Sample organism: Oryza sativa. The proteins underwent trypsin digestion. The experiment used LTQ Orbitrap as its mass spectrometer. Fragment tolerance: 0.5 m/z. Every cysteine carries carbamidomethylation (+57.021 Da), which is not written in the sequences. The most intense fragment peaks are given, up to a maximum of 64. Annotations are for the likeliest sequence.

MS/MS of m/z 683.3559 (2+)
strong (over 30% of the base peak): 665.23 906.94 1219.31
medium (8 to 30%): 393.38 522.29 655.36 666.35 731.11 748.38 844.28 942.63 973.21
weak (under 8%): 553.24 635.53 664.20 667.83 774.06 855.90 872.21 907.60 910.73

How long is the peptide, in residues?
11 residues.

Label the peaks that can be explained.
1219.31 b10, 522.29 y4, 973.21 b8, 393.38 y3, 731.11 b6, 844.28 b7, 748.38 y6

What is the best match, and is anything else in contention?
DTWSQLLEFVK
Confidence in the match: 99%

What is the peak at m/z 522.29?
The ion y4 gives the peak at m/z 522.29; it corresponds to the last 4 residues (EFVK), charge 1+.

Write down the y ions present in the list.
y3, y4 and y6.